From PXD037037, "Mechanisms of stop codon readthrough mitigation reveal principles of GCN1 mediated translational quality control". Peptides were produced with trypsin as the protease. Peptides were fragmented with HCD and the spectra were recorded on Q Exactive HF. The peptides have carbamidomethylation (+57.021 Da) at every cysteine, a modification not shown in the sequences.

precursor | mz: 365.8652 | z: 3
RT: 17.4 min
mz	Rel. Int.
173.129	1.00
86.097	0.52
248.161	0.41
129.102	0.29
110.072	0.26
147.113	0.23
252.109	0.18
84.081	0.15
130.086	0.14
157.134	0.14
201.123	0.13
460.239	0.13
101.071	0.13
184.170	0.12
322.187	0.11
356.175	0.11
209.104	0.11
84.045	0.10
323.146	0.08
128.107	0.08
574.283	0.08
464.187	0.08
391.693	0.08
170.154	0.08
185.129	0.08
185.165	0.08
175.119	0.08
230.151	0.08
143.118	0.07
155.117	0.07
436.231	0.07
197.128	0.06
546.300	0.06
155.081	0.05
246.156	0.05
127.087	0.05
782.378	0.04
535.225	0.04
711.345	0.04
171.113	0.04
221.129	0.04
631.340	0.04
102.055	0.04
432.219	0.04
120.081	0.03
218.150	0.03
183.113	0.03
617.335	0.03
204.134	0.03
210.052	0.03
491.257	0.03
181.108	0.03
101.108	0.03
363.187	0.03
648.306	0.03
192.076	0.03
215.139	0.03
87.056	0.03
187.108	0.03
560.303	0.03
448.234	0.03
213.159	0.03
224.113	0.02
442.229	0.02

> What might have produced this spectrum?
{"TVIAHNPDTK": "99%"}

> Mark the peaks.
84.08 = Imm-K-NH3, 86.10 = Imm-L/I, 87.06 = Imm-N, 101.11 = Imm-K, 110.07 = Imm-H, 129.10 = y(1)-H2O, 130.09 = y(1)-NH3, 147.11 = y(1), 157.13 = internal-IA-CO, 173.13 = a(2), 181.11 = internal-AH-CO, 183.11 = b(2)-H2O, 185.13 = internal-IA, 185.17 = internal-VI-CO, 201.12 = b(2), 209.10 = internal-AH, 213.16 = internal-VI, 224.11 = internal-HN-CO, 230.15 = y(2)-H2O, 248.16 = y(2), 252.11 = internal-HN, 322.19 = internal-IAH, 323.15 = internal-AHN, 356.18 = y(6)++, 363.19 = y(3), 391.69 = y(7)++, 436.23 = internal-IAHN, 442.23 = y(4)-H2O, 448.23 = y(8)++, 460.24 = y(4), 464.19 = internal-HNPD, 574.28 = y(5), 711.35 = y(6), 782.38 = y(7)

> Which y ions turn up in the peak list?
y1, y2, y3, y4, y5, y6, y7 and y8.